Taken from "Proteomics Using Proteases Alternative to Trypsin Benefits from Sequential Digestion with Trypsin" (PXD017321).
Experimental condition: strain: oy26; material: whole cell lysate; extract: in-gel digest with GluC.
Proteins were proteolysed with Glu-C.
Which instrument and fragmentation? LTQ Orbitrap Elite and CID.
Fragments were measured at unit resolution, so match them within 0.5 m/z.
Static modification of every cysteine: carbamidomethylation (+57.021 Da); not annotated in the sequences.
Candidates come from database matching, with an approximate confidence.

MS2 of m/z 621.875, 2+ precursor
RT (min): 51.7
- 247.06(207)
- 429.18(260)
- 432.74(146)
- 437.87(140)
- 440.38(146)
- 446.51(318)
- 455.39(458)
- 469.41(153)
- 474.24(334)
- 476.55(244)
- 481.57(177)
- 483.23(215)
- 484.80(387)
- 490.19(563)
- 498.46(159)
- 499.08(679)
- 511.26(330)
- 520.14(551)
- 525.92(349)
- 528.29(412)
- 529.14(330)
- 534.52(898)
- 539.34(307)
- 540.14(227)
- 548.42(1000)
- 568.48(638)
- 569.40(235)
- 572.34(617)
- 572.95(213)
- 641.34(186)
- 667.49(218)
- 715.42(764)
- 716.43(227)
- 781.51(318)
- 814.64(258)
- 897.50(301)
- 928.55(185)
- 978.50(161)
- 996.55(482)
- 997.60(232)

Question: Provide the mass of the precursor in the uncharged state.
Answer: Multiplying (m/z − 1.00728) by 2 gives a neutral mass of 1241.735 Da.

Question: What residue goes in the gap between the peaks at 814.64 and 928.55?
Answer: The spacing comes out at 113.91. That corresponds to asparagine (N), residue mass 114.04.

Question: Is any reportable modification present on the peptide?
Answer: No, nothing to report.

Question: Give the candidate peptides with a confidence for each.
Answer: VSQNVIKKVVE
Probability: 99%

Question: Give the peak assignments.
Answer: y2+ (247.06), b4+ (429.18), y4+ (474.24), b5+ (528.29), b10++ (548.42), y10++ (572.34), b6+ (641.34), y6+ (715.42), y6+ isotope (716.43), y7+ (814.64), b8+ (897.50), y8+ (928.55), b9-H2O+ (978.50), b9+ (996.55), b9+ isotope (997.60)

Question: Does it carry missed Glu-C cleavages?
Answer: Missed cleavages: none.

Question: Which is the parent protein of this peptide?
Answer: Curved DNA-binding protein (cdb4, Q09184), residues 31 to 41.